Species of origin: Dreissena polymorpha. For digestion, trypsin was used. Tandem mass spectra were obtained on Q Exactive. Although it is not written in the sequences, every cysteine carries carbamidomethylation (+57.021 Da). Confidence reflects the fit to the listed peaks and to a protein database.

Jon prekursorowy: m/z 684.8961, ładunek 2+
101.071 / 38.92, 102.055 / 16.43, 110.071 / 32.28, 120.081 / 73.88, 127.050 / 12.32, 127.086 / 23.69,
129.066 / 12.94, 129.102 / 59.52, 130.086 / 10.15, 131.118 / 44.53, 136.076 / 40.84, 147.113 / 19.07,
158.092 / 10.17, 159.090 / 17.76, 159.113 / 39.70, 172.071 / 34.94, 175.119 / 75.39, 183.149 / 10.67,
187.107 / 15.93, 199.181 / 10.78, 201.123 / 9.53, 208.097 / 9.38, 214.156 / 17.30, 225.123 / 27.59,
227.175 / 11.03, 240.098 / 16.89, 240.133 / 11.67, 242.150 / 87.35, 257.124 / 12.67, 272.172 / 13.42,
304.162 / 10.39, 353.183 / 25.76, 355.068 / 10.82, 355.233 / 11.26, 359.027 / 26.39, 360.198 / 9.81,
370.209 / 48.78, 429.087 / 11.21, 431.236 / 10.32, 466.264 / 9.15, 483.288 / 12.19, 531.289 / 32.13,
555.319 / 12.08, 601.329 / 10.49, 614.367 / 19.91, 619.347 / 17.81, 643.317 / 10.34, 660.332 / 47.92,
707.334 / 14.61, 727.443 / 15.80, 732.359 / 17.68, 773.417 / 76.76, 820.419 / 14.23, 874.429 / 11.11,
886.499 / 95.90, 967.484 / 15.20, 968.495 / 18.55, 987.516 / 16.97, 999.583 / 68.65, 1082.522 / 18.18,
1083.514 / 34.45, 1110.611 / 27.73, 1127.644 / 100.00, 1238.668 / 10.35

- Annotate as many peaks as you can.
  y(1) +R = 175.119 | y(2) +E = 304.162 | y(4) +NL = 531.289 | y(5) +E = 660.332 | y(6) +L = 773.417 | y(7) +L = 886.499 | y(8) +L = 999.583 | y(9) +Q = 1127.644 | b(2) +IQ = 242.150 | b(3) +Q = 370.209 | b(4) +L = 483.288 | y(1)-NH3 = 158.092 | y(9)-NH3 = 1110.611 | y(9)-H2O^2+ = 555.319 | y(10)-NH3 = 1238.668 | y(10)-H2O^2+ = 619.347 | b(2)-NH3 = 225.123 | b(3)-NH3 = 353.183 | b(4)-NH3 = 466.264 | a(2) = 214.156 | int LL-CO = 199.181 | int LL = 227.175 | int QQ = 257.124 | int QLL = 355.233 | immonium Q = 101.071 | immonium E = 102.055

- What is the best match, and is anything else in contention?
  IQQLLLENLER (confidence 99%)

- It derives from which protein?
  Phosphotransferase (DPMN_066705, A0A9D3YWT8), residues 98 to 108.

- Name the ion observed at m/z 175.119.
  That's y(1) at m/z 175.119, in other words the last residue (R), charge 1+.

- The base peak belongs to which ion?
  m/z 1127.644 represents y(9), namely the last 9 residues (QLLLENLER), charge 1+.

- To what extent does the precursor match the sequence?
  The deviation from the calculated m/z of 684.8959 is +0.3 ppm.